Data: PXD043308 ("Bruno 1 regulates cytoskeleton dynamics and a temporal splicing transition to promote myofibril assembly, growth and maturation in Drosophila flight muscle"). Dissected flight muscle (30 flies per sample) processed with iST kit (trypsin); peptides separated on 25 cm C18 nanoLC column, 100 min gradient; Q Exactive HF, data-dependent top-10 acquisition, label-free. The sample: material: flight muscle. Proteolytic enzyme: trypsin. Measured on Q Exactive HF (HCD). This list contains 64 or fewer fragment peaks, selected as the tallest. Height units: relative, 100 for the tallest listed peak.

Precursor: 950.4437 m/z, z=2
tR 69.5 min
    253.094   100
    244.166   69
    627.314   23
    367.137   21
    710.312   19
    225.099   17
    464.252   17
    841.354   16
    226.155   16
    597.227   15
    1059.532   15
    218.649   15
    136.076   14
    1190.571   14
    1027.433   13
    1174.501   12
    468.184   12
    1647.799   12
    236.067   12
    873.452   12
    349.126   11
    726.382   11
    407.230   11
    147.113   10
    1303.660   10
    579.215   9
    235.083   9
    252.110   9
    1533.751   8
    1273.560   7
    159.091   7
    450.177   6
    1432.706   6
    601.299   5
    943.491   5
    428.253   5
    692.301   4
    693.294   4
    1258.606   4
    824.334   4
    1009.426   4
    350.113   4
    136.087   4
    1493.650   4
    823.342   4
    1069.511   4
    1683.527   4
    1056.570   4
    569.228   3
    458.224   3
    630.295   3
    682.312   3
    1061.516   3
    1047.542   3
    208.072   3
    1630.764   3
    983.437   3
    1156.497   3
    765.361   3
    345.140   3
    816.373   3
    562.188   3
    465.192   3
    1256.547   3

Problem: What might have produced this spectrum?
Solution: DHNTELMWFVYGYPK (firm, 99%)

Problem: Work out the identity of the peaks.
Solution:
136.076  immonium Y
147.113  y1
159.091  immonium W
225.099  a2
226.155  y2-H2O
235.083  b2-H2O
244.166  y2
252.110  HN internal
253.094  b2
345.140  NTE internal
349.126  b3-H2O
350.113  b3-NH3
367.137  b3
407.230  y3
450.177  b4-H2O
458.224  NTEL internal
464.252  y4
468.184  b4
579.215  b5-H2O
597.227  b5
627.314  y5
692.301  b6-H2O
710.312  b6
726.382  y6
823.342  b7-H2O
824.334  b7-NH3
841.354  b7
873.452  y7
1009.426  b8-H2O
1027.433  b8
1059.532  y8
1156.497  b9-H2O
1174.501  b9
1190.571  y9
1256.547  b10-NH3
1273.560  b10
1303.660  y10
1432.706  y11
1493.650  b12
1533.751  y12
1630.764  y13-NH3
1647.799  y13

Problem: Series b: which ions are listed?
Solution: b2, b3, b4, b5, b6, b7, b8, b9, b10 and b12.